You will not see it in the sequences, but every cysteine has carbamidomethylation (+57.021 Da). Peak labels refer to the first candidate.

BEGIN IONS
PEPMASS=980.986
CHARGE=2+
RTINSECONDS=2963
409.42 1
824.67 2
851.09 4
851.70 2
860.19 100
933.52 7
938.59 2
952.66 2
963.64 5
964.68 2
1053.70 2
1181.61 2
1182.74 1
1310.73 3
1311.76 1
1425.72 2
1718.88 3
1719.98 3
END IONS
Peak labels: 824.67 [y7], 952.66 [y9], 1053.70 [y10], 1181.61 [y12], 1310.73 [y13], 1718.88 [y17], 860.19 [y17²⁺], 851.09 [y17-H2O²⁺], 1182.74 [y12+i], 1311.76 [y13+i], 1719.98 [y17+i]
Shortlist:
* NQPPVDEGATGASQSLLDR(+6.02) (highly likely)
PTMs: a heavy SILAC label on R19
Chemical formula: C74[13C]6H131N25O32
Theoretical neutral mass: 1959.9593 Da
Bonds covered: 6 of 18
Protein: Syndecan-1 (Sdc1, P18828)
Species: Mus musculus
Residues the ladder does not order: N1-Q2, P3-D6, G8-A9, G11-A12, S13-R19

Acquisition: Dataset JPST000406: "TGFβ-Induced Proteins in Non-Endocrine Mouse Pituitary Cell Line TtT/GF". The sample analysed here came from Mus musculus. The proteins were cleaved with trypsin. Instrument | LTQ Orbitrap. Expect fragment mass errors of up to 0.5 m/z.